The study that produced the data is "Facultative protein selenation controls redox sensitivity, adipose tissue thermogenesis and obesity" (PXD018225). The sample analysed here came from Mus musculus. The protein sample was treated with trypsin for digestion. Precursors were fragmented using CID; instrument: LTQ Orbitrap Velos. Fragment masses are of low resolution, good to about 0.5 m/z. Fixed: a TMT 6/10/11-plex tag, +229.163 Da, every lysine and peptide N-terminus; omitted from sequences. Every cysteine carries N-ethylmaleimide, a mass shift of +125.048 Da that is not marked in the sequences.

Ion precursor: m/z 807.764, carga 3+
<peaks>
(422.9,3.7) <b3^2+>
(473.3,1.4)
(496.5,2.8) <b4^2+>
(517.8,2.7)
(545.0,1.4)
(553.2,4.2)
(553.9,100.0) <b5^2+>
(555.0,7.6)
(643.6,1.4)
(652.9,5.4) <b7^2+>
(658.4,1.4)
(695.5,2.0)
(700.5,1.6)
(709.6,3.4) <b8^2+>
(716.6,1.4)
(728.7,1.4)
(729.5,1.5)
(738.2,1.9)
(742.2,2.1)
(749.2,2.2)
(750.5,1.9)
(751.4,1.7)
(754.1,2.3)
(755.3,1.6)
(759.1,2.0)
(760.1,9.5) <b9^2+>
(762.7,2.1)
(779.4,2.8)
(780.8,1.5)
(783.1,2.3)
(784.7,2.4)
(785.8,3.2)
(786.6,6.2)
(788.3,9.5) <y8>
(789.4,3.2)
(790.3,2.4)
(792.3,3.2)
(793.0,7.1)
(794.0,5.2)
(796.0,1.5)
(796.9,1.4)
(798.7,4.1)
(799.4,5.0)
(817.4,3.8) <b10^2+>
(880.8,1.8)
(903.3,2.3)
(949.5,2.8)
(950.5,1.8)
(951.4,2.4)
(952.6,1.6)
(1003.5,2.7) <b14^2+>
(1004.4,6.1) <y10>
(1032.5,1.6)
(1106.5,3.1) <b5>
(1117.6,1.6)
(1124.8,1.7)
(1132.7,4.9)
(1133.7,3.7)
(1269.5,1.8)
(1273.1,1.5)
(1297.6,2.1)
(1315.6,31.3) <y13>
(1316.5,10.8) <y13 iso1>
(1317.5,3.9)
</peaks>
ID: QKEFDPTITDGS[Formyl]LSGPSR, about even; else QKEFDPTITDGSLS[Formyl]GPSR, less likely; else QKEFDPTITDGSLSGPS[Formyl]R, less likely
Localization is not certain.
Source protein: Caldesmon 1 (Cald1, E9QA15)
Residues: 118-135
Precursor neutral mass: 2420.270 Da